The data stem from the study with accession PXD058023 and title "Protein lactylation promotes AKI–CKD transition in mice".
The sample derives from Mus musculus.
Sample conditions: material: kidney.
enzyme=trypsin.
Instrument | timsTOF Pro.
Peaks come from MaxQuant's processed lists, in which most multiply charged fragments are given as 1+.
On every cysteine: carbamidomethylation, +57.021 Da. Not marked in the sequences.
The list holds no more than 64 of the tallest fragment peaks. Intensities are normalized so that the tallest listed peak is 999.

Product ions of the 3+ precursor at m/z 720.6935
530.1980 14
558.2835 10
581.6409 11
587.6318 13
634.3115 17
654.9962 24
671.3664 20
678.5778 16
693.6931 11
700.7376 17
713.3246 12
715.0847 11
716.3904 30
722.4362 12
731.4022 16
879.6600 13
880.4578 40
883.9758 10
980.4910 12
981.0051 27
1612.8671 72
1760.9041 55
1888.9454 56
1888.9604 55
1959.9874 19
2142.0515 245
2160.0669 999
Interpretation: EAAEM(+15.99)GK(+114.04)GSFKYAWVLDK
Reliability: 0.15
Next best: EAAEM(+15.99)GKGSFK(+114.04)YAWVLDK (0.15); EAAEM(+15.99)GKGSFKYAWVLDK(+114.04) (0.05); another sequence or form (0.65)
Ion assignments for the leading candidate: [(1612.87, "y13"), (880.46, "y14²⁺"), (1888.95, "y15"), (1959.99, "y16"), (980.49, "y16²⁺"), (530.20, "b5-H2O"), (2160.07, "precursor")]